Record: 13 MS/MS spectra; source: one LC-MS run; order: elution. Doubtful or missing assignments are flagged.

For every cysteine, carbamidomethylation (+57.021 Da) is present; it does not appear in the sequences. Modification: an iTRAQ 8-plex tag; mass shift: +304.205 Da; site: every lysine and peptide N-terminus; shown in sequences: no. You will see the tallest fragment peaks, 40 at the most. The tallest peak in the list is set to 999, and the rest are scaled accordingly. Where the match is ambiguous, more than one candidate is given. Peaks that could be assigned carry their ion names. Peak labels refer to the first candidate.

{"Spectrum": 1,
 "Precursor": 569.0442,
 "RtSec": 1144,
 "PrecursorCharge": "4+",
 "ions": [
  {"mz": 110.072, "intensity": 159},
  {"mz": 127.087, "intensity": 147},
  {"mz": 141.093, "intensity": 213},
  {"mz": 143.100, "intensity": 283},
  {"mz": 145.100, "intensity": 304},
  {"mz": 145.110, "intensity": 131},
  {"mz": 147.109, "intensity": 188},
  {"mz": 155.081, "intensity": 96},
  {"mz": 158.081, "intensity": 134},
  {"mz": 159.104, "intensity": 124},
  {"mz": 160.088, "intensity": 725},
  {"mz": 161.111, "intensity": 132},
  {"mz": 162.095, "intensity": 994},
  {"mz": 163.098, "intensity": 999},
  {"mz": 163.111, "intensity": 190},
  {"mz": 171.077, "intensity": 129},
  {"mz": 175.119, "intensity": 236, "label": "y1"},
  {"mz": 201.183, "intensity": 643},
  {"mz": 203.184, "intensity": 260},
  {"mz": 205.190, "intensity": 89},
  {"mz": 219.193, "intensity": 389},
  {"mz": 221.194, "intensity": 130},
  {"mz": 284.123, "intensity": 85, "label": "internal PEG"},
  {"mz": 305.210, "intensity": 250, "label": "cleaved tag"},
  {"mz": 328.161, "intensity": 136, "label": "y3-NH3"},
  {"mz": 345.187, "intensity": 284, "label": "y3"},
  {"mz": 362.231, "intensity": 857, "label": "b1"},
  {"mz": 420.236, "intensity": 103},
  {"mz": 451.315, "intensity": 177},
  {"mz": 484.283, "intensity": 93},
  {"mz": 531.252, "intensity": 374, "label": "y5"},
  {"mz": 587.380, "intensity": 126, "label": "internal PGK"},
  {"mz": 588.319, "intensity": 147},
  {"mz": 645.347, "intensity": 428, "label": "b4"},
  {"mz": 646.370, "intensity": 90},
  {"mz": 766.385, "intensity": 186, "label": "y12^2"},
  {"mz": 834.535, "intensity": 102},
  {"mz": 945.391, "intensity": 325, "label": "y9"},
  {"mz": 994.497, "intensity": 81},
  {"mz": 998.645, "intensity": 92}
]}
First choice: GPEGPPGKP[Oxidation]GEDGEP[Oxidation]GR
Assignment confidence: 0.70
Competing matches: none found

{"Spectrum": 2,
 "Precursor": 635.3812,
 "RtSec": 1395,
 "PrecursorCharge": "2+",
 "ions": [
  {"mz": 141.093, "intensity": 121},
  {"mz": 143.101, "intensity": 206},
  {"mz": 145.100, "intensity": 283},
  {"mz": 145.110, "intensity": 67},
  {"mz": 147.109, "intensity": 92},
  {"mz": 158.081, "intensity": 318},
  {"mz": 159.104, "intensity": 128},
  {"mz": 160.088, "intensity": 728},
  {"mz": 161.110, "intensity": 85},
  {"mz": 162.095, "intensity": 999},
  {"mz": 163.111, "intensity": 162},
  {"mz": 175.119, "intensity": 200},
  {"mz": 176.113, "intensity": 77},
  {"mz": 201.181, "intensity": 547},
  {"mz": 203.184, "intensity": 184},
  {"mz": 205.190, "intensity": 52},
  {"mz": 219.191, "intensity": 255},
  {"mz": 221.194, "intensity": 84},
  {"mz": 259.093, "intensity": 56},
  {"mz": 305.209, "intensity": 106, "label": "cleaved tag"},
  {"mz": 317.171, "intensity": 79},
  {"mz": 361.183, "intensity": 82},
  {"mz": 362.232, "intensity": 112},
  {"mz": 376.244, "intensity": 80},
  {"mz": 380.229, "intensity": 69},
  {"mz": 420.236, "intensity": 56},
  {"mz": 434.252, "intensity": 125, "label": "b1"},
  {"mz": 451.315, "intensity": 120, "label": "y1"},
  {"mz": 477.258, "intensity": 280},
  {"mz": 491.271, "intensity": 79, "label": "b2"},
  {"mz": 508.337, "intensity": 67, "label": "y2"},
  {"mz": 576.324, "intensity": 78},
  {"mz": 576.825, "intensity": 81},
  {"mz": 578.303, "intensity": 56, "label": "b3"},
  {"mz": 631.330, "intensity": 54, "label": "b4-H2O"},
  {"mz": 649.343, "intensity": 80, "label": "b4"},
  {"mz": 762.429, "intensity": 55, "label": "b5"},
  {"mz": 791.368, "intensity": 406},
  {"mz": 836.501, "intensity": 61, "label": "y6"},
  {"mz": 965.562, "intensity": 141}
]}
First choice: EGSALGK
Assignment confidence: 0.90
Competing matches: none found
Molecular formula: C41[13C]14H96N14[15N]2O17 | Backbone bonds with an ion: 6 of 6 | Stretches of unproven order: none

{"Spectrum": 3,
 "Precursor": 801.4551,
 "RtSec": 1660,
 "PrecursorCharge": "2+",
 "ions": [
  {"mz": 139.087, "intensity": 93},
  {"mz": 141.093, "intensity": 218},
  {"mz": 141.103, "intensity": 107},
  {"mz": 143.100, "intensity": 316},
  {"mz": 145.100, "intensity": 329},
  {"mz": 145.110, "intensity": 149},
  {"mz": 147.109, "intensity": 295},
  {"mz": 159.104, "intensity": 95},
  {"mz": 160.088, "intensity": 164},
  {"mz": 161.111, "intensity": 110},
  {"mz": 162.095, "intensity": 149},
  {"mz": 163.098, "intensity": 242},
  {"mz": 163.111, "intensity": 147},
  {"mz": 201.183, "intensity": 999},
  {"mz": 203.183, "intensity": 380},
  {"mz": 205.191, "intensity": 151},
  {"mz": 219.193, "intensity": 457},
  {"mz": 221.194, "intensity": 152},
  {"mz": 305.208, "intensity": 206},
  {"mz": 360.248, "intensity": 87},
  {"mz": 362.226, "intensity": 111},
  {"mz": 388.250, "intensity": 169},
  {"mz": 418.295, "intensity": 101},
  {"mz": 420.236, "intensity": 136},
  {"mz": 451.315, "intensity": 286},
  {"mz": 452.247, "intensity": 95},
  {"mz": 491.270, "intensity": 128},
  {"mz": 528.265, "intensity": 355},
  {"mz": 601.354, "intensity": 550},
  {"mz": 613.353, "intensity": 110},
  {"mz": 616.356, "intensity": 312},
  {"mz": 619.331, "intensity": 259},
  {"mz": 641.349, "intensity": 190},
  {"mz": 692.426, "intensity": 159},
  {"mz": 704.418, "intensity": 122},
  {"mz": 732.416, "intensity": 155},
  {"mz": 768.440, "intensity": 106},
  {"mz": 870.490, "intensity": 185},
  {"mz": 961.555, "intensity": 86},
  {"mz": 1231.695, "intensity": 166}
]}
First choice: unassigned

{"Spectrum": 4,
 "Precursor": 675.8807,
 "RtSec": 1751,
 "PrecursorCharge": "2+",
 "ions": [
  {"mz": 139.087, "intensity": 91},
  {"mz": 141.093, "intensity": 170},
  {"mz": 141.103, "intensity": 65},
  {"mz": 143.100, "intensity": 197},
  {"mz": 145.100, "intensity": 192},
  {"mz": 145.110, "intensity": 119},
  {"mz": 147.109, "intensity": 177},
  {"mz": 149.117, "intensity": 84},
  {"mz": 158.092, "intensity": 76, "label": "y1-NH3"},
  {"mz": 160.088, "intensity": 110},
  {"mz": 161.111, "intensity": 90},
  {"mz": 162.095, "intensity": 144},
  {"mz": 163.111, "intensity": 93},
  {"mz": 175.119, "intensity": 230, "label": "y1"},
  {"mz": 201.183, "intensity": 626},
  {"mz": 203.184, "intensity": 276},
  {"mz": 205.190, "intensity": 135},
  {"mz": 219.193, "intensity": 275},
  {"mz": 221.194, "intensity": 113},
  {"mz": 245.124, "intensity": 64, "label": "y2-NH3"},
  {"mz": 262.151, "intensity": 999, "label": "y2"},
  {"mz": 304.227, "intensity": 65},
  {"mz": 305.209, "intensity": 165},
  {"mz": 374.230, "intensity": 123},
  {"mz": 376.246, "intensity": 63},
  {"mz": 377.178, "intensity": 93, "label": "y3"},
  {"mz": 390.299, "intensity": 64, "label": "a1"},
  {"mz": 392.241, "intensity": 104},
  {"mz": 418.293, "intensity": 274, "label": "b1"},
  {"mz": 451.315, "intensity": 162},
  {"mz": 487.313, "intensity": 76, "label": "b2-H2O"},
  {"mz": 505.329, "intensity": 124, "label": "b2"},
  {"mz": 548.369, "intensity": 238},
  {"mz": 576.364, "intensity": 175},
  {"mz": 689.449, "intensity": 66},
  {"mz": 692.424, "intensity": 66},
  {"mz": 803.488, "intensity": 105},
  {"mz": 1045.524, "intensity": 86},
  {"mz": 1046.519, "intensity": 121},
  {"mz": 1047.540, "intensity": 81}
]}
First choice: LSSPATLN[Deamidated]SR
Assignment confidence: 0.99
Competing matches: none found
Molecular formula: C50[13C]7H99N16[15N]O20 | Backbone bonds with an ion: 5 of 9 | Stretches of unproven order: S3-L7

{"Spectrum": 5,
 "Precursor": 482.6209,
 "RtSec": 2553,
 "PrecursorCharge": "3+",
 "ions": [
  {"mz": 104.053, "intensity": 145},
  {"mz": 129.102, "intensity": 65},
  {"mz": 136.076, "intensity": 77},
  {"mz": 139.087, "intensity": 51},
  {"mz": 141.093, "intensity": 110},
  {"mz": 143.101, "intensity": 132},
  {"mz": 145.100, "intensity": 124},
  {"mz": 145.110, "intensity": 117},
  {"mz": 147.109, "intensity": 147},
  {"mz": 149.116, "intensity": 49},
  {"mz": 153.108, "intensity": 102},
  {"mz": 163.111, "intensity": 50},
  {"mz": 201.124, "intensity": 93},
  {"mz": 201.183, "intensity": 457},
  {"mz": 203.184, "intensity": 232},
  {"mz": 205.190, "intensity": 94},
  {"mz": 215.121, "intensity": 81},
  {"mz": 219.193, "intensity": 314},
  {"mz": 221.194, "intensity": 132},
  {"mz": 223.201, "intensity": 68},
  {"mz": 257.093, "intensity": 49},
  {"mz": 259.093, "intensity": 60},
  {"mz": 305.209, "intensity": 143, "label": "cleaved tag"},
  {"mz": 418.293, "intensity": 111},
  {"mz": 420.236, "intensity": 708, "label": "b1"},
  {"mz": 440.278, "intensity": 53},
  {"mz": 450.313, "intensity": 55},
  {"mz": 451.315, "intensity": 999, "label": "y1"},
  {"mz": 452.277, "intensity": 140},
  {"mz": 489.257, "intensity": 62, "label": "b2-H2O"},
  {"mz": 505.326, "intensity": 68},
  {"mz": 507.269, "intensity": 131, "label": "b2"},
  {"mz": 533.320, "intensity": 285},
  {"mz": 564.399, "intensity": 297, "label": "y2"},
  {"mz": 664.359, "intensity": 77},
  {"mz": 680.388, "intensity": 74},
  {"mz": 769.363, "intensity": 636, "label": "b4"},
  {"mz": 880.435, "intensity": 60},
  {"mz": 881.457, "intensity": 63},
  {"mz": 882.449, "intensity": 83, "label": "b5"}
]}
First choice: DSFDIIK
Assignment confidence: 0.85
Competing matches: none found
Molecular formula: C52[13C]14H108N14[15N]2O19 | Backbone bonds with an ion: 5 of 6 | Stretches of unproven order: F3-D4

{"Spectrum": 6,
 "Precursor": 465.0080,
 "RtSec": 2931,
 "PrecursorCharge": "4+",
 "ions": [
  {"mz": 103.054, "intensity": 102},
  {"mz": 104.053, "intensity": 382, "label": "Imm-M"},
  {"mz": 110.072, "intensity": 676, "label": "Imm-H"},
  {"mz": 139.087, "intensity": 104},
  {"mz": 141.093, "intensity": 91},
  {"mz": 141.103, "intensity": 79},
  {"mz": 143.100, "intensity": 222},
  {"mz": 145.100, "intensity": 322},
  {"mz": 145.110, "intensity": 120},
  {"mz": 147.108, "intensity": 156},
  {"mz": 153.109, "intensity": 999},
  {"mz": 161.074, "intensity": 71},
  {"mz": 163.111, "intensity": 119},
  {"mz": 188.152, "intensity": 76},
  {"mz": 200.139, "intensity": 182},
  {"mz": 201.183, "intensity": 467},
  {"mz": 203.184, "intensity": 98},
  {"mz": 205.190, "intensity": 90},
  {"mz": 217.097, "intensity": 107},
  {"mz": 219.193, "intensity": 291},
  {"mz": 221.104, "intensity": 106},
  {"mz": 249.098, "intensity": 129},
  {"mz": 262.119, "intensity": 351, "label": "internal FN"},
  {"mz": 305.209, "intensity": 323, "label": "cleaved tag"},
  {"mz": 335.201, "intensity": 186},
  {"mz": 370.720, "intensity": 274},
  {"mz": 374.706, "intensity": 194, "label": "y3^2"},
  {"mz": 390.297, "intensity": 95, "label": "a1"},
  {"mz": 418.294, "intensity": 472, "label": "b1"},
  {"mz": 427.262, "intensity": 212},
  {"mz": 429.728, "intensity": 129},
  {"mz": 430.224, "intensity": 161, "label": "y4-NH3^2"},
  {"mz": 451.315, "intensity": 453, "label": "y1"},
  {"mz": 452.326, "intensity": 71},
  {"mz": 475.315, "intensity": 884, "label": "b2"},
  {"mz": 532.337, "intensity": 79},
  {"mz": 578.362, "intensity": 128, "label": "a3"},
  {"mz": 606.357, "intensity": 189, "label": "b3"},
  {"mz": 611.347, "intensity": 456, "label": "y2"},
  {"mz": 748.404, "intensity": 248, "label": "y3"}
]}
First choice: LGMFNIQHCK via the M+1 peak
Assignment confidence: 0.98
Competing matches: none found
Molecular formula: C68[13C]14H134N22[15N]2O20S2 | Backbone bonds with an ion: 6 of 9 | Stretches of unproven order: F4-Q7

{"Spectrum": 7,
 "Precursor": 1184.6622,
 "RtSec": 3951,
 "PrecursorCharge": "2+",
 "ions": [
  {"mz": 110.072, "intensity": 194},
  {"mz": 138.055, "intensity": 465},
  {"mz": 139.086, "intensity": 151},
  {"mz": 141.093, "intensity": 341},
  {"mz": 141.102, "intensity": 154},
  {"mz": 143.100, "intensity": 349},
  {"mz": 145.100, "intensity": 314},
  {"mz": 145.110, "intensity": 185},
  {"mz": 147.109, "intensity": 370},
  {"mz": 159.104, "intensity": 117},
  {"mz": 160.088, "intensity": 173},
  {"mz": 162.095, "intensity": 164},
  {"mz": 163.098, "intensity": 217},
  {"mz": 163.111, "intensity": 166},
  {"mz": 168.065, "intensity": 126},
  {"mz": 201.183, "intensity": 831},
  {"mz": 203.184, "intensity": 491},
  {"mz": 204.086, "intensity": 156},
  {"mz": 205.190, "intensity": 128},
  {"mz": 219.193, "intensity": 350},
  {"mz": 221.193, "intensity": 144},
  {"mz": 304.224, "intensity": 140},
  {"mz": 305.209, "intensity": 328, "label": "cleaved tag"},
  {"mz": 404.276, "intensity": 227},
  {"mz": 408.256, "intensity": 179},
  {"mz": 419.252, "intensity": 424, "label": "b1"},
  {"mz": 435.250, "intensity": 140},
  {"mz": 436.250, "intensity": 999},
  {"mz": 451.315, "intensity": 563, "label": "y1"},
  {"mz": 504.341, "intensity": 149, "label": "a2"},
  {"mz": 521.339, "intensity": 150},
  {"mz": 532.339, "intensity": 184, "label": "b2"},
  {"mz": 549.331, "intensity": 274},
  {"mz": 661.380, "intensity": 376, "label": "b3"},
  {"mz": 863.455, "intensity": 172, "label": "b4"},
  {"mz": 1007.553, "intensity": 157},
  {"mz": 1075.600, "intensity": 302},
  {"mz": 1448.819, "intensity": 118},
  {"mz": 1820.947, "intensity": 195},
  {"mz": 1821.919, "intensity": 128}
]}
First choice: NLEW[Oxidation]IAGGTWTPSALK
Assignment confidence: 0.35
Competing matches: none found

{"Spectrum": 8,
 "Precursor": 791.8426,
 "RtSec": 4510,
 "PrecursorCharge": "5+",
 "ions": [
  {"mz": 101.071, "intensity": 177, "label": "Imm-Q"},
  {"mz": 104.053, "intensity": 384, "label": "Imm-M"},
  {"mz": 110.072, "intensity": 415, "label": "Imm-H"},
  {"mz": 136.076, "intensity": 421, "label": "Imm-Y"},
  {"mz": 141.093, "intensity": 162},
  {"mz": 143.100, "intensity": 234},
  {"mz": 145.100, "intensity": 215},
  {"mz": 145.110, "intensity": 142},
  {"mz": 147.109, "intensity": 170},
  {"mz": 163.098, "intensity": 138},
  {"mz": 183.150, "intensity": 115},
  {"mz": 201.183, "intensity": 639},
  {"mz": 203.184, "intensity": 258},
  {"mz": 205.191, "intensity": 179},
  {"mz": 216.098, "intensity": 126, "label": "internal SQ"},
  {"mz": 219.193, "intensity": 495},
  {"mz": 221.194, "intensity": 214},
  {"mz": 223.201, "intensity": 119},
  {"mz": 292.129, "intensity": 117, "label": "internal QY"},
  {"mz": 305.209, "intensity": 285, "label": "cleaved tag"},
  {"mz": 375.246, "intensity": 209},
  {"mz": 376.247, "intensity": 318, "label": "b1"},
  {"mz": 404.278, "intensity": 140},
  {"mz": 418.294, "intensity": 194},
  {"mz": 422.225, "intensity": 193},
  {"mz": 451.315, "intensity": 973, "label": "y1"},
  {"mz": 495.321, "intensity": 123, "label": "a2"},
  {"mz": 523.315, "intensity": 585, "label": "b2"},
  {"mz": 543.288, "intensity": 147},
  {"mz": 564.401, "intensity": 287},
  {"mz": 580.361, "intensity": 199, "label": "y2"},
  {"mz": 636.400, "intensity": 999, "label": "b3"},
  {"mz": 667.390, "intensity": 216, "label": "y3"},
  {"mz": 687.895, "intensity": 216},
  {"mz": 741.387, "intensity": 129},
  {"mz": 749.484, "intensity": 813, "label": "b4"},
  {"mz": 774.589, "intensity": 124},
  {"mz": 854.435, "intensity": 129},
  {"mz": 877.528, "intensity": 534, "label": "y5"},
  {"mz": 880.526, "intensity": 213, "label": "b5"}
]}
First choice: AFLLMASQYQQPHENDVAALLKPISEK via the M+1 peak
Assignment confidence: 0.75
Competing matches: AFLLMASQYQQPHEN[Deamidated]DVAALLKPISEK, 0.05

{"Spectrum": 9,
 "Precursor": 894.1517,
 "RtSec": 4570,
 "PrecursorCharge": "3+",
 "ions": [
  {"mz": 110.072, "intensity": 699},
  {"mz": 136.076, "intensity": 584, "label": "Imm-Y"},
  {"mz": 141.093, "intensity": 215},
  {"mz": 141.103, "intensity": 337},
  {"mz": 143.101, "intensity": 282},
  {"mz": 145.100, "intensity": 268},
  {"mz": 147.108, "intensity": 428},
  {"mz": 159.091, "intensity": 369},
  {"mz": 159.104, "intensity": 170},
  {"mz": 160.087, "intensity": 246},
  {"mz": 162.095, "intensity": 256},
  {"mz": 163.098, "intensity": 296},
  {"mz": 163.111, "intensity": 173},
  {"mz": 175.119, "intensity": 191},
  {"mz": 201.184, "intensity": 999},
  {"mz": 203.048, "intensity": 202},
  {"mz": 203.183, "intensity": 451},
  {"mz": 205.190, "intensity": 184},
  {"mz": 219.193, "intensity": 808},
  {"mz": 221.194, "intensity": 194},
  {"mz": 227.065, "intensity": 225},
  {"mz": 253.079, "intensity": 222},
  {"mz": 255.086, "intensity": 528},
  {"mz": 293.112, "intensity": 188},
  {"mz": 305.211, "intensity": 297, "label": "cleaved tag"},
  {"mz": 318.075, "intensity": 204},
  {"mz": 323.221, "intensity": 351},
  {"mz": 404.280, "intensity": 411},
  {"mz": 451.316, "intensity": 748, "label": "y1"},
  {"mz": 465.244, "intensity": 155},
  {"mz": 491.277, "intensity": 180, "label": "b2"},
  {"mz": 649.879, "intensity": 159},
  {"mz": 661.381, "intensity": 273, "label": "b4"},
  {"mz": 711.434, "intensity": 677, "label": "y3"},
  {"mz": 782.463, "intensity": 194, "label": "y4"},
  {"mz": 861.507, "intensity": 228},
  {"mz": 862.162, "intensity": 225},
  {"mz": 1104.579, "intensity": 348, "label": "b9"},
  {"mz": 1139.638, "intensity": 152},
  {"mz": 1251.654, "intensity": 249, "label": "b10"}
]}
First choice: ADAVTLDGGFIYEAGLAPYK via the M+1 peak
Assignment confidence: 0.85
Competing matches: none found
Molecular formula: C110[13C]14H191N27[15N]2O36 | Backbone bonds with an ion: 7 of 19 | Stretches of unproven order: A1-D2, A3-V4, T5-G9, I11-L16, P18-Y19

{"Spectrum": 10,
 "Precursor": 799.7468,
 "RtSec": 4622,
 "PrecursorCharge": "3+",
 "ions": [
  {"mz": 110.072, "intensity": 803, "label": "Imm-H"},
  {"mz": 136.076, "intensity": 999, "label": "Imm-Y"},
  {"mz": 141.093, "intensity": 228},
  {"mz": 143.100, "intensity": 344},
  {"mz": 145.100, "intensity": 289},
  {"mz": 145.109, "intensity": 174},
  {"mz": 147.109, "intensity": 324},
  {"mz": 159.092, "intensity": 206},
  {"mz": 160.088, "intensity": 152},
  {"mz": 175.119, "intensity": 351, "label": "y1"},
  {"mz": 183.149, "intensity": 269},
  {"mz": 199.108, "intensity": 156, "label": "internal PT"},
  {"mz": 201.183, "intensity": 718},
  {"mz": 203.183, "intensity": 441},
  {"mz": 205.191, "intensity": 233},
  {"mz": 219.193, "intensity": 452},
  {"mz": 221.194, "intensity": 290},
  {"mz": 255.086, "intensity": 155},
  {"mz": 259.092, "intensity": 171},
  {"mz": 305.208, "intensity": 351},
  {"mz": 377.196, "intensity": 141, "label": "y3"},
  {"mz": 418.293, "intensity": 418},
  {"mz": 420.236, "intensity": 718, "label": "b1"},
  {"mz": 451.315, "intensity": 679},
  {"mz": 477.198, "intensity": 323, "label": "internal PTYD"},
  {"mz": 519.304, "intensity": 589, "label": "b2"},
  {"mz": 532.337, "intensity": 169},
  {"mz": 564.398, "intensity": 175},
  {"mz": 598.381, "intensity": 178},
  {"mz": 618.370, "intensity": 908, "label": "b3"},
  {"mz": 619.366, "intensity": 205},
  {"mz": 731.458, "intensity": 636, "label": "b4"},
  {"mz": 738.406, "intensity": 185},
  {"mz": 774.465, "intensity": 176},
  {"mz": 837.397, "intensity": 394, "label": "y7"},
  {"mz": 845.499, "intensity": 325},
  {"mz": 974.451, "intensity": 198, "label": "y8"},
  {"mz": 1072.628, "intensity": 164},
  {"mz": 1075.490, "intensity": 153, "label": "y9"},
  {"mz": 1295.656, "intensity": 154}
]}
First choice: DVVLPTYDITHSMLEAMR via the M+2 peak
Assignment confidence: 0.99
Competing matches: none found
Molecular formula: C98[13C]7H171N26[15N]O32S2 | Backbone bonds with an ion: 9 of 17 | Stretches of unproven order: P5-I9, S12-E15, A16-M17

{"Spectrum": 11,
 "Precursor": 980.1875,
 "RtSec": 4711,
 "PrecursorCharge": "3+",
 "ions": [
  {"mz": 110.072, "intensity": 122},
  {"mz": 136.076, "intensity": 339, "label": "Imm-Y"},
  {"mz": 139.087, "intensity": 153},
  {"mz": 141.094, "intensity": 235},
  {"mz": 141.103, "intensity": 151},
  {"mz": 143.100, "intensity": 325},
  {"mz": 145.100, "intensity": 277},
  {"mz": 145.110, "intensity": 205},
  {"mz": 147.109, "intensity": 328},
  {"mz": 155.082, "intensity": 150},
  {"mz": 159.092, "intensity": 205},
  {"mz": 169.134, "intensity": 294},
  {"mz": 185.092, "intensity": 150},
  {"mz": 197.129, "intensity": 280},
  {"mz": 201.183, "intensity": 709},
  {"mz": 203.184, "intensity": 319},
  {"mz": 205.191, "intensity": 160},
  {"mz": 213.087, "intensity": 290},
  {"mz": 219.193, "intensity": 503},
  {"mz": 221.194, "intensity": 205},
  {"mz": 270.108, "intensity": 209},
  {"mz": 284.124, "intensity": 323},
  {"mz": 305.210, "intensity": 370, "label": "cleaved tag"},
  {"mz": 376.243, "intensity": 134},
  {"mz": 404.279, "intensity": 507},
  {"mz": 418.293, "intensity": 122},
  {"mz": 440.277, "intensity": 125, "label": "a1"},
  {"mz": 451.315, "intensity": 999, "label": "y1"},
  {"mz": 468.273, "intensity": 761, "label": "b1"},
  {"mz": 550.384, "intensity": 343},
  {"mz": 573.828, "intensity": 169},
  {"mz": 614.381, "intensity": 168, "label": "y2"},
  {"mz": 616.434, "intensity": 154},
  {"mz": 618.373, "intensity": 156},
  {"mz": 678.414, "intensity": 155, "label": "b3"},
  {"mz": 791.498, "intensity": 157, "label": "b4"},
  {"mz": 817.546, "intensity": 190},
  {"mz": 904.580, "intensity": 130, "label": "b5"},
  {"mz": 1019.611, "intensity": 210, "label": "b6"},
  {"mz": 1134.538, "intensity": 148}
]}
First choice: YPLIIDPSGQATEFIMNEYK via the M+1 peak
Assignment confidence: 0.85
Competing matches: none found
Molecular formula: C121[13C]14H209N29[15N]2O39S | Backbone bonds with an ion: 7 of 19 | Stretches of unproven order: P2-L3, P7-E18

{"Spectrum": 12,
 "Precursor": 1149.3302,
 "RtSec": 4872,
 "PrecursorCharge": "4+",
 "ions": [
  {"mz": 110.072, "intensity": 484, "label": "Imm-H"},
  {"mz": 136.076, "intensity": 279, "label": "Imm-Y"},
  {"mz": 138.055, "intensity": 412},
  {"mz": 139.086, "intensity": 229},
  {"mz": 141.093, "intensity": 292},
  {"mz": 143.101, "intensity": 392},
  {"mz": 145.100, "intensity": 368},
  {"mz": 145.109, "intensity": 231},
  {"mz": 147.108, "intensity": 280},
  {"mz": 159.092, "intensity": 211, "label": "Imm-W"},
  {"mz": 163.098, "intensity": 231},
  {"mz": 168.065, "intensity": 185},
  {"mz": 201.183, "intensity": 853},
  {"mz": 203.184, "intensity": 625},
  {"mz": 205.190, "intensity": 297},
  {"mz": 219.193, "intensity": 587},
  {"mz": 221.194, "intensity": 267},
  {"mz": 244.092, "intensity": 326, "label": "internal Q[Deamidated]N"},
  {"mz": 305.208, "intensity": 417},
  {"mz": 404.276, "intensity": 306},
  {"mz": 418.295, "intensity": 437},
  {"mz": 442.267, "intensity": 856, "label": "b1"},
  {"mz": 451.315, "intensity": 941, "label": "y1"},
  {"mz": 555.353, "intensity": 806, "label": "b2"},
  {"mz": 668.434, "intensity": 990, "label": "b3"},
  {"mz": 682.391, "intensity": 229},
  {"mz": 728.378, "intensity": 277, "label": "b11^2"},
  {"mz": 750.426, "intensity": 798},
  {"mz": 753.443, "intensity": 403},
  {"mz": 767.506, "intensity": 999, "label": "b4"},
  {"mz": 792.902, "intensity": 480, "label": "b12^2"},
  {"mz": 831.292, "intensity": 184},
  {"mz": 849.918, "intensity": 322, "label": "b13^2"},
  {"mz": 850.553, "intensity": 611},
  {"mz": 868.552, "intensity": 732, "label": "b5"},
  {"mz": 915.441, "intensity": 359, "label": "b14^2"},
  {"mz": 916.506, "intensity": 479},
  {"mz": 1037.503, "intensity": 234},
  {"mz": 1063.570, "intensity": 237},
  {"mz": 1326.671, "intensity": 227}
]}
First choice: HLIVTPSGCGEQ[Deamidated]NMIGMTPTVIAVHYLDETEQWEK via the M+1 peak
Assignment confidence: 0.75
Competing matches: HLIVTPSGCGEQN[Deamidated]MIGMTPTVIAVHYLDETEQWEK via the M+1 peak, 0.10

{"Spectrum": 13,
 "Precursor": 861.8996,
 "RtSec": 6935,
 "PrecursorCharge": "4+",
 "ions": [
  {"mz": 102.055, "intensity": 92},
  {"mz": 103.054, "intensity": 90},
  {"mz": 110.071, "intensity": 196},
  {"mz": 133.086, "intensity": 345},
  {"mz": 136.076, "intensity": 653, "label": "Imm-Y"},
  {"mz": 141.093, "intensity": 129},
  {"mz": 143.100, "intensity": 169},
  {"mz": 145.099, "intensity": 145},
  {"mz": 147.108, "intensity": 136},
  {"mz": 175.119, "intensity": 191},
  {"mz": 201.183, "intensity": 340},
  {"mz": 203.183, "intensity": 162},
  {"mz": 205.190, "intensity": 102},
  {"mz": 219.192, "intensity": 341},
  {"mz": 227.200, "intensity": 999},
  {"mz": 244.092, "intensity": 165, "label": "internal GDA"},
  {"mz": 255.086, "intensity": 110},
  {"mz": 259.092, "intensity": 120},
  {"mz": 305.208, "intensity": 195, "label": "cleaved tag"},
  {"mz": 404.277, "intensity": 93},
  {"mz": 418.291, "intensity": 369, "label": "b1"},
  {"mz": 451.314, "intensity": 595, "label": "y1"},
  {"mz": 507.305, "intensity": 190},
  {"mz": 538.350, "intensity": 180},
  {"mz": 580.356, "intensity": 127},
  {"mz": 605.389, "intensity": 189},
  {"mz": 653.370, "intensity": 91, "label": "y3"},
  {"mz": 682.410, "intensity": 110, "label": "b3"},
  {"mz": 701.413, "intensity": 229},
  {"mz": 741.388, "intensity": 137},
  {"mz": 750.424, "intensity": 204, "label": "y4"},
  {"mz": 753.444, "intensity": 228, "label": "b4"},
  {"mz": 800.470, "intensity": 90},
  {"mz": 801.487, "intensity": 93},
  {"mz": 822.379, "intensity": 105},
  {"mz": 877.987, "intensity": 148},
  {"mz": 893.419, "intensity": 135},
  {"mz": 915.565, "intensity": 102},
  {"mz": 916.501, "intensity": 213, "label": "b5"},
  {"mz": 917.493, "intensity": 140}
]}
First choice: LTYAYFAGGDAGDAFDGFDFGDDPSDK via the M+2 peak
Assignment confidence: 0.90
Competing matches: none found
Molecular formula: C142[13C]14H216N34[15N]2O52 | Backbone bonds with an ion: 7 of 26 | Stretches of unproven order: T2-Y3, F6-D23, S25-D26

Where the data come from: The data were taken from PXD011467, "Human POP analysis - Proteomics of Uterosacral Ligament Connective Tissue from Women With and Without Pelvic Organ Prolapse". The sample was obtained from Homo sapiens. Proteins were subjected to digestion with trypsin. Measured on Q Exactive.